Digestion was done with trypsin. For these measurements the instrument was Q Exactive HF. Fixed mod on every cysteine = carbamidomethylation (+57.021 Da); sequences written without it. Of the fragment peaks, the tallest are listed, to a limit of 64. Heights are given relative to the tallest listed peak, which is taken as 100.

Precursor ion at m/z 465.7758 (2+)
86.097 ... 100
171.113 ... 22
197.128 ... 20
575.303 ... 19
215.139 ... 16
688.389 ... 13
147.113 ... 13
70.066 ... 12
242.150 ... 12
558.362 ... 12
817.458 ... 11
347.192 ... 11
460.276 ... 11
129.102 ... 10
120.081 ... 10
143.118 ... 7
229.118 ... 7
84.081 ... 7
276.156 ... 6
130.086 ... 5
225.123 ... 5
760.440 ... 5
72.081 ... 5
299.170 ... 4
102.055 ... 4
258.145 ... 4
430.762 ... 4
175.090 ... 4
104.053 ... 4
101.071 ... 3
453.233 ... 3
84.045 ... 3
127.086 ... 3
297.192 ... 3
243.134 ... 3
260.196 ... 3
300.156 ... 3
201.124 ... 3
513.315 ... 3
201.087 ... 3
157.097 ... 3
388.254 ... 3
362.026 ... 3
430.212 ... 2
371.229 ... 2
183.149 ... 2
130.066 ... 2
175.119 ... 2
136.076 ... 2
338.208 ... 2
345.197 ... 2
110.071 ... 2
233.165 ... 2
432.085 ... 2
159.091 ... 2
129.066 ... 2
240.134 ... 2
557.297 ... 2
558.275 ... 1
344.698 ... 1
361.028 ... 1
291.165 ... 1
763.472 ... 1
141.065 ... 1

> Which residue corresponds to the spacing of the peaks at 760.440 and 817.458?
The gap comes to 57.018. The residue that fits is glycine (G), residue mass 57.021.

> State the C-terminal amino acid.
That is lysine (K).

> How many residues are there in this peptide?
9 residues in total.

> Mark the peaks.
147.11 y1 +K; 260.20 y2 +L; 388.25 y3 +Q; 558.36 y5 +GL; 760.44 y7 +AM; 817.46 y8 +G; 171.11 b2 +LG; 242.15 b3 +A; 430.21 b5 +MG; 129.10 y1-H2O; 130.09 y1-NH3; 371.23 y3-NH3; 143.12 a2; 129.07 int GA; 299.17 int GLQ; 84.05 imm(Q-NH3); 84.08 imm(K-NH3); 86.10 imm(L/I); 101.07 imm(Q); 104.05 imm(M)

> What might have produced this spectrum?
{"LGAMGLQLK": "99%"}

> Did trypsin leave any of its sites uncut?
No site was missed.

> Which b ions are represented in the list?
b2, b3 and b5.

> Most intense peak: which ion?
Assignment for m/z 86.097: imm(L/I), i.e. the immonium ion of leucine or isoleucine.

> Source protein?
DNA-directed RNA polymerase subunit alpha (rpoA, Q0RRP3), residues 301 to 309.